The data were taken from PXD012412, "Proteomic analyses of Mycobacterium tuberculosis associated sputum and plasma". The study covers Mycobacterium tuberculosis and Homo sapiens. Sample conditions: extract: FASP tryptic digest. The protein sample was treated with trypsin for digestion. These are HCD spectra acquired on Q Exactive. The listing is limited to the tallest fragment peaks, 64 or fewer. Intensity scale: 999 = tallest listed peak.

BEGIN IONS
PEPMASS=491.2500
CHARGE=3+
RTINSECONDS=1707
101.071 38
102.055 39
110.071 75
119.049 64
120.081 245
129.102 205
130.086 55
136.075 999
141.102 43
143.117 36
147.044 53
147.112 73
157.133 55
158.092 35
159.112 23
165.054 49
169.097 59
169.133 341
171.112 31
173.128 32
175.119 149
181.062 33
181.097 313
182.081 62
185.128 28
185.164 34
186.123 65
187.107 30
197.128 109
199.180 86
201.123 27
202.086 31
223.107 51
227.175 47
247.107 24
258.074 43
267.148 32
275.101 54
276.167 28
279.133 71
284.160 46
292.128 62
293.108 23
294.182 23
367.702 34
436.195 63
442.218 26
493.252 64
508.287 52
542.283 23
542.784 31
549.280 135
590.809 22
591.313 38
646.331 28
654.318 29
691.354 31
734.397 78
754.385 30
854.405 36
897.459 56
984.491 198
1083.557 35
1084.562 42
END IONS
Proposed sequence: YQPVSYK[+57.0215]LC[+57.0215]TR (prob. 90%)
Modified residues: carbamidomethylation on K7 and carbamidomethylation on C9 | Monoisotopic mass: 1470.7289 Da | Error: -0.5 ppm | Bond coverage: 9 of 10 | Neutral mass: 1470.728 Da | Stretches of unproven order: Y1-Q2
Peak annotations: y1 (175.12), y2 (276.17), y3 (436.20), y4 (549.28), y5 (734.40), y5++ (367.70), y6 (897.46), y7 (984.49), y8 (1083.56), y8++ (542.28), y9++ (590.81), b2 (292.13), y1-NH3 (158.09), y10-NH3++ (646.33), b2-NH3 (275.10), internal PVS (284.16), imm Q (101.07), imm Y (136.08), y8 M+1 (1084.56)